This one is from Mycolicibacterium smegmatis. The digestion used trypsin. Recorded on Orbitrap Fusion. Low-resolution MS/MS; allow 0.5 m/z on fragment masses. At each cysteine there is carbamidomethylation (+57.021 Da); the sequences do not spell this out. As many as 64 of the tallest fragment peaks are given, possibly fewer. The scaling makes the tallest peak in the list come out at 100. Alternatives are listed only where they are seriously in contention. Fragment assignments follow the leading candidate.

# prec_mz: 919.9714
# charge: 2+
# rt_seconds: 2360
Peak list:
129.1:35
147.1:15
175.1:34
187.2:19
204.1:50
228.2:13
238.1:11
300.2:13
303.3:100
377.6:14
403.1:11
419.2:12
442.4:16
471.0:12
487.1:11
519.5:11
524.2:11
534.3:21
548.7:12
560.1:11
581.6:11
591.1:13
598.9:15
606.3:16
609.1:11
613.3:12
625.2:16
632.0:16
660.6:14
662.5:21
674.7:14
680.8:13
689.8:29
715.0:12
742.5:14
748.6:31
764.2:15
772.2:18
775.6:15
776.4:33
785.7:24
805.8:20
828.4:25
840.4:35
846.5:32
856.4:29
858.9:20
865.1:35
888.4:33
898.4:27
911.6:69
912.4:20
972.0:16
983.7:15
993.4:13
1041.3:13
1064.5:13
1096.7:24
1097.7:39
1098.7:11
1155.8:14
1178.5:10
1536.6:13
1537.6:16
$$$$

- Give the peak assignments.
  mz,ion
147.1,y1
204.1,y2
303.3,y3
775.6,y9
846.5,y10
1096.7,y12
129.1,b2
993.4,b10
1064.5,b11
187.2,y2-NH3
662.5,y8 or y14 2+

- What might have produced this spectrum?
  AGTDGNQVHLALGSGASVGK (firm, 98%)

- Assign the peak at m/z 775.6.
  For m/z 775.6, the assignment is y9: the last 9 residues (LGSGASVGK), charge 1+.

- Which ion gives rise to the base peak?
  m/z 303.3 is y3: the last 3 residues (VGK), charge 1+.

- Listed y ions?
  y1, y2, y3, y9, y10 and y12.

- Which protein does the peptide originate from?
  Beta sliding clamp (dnaN, A0QND6), residues 215 to 234.